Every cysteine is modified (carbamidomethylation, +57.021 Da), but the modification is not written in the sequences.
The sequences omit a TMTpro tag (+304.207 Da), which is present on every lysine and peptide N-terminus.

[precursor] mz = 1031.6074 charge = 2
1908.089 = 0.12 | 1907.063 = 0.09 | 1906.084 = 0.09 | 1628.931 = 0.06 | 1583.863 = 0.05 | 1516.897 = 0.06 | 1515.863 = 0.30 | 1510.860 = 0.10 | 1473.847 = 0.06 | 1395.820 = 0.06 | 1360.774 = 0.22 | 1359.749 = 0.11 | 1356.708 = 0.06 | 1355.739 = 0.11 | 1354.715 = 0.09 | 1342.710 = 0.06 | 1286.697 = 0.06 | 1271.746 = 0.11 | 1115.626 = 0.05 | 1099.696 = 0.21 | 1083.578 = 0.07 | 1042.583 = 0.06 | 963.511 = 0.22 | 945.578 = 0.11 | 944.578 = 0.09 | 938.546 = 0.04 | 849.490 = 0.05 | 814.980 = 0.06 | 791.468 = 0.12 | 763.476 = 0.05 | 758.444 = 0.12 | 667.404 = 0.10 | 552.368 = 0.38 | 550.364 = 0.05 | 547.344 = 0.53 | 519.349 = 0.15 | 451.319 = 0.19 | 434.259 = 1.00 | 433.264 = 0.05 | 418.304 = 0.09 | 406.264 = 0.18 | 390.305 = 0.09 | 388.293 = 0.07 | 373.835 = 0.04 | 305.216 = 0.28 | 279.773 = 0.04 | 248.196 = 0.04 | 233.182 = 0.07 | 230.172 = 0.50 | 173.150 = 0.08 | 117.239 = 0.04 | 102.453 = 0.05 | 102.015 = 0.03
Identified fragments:
305.216 whole tag
406.264 a1
434.259 b1
451.319 y1
519.349 a2
547.344 b2
552.368 y2
667.404 y3
758.444 y8(2+)
791.468 b4
814.980 y9(2+)
963.511 b6
1099.696 y4
1271.746 y6
1395.820 b7
1510.860 b8
1515.863 y8
1628.931 y9
Peptide matches:
1) ELPFGDKDTK | secure
PTMs: only the fixed ones | Mass error: +3.6 ppm | Explained intensity: 59% | Species: Mus musculus | Order not shown by the fragments: P3-F4, G5-D6

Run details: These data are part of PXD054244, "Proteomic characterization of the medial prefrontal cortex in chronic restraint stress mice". Biological source: Mus musculus. Sample conditions: material: medial prefrontal cortex. The digesting enzyme was trypsin. Instrument used: Orbitrap Fusion Lumos.